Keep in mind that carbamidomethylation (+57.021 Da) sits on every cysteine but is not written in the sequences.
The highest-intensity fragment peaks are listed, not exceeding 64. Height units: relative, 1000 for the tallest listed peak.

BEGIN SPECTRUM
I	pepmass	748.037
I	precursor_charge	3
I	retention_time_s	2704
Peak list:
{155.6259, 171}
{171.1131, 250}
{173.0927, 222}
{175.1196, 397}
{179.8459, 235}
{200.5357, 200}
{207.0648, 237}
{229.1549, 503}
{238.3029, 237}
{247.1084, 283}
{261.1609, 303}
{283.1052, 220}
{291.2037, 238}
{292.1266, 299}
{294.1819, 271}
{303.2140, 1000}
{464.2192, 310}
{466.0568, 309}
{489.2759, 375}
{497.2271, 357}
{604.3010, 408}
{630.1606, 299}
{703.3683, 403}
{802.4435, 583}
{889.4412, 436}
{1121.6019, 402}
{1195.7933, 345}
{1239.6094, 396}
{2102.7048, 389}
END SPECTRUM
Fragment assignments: 175.1196: y1+ +R | 303.2140: y2+ +K | 489.2759: y4+ +AD | 604.3010: y5+ +D | 703.3683: y6+ +V | 802.4435: y7+ +V | 1121.6019: y10+ +GYV | 292.1266: b2+ +QY
Peptide call: QYSTVEGLDQGYVVVDADKR, probability 0.90
Mods: none; Calculated mass: 2241.0913 Da; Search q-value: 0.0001; Precursor neutral mass: 2241.089 Da

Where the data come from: Material from Madurella mycetomatis was analysed. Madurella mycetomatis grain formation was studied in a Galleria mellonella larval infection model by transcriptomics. Sample conditions: strain: MM55; material: mycelia; treatment: iron limitation; time: 7 days; medium: iron-deplete yeast nitrogen base with glucose and glutamine, pH 6.5; extract: SDS lysate, FASP tryptic digest. Digestion enzyme: trypsin. For these measurements the instrument was Q Exactive and fragmentation was done by HCD.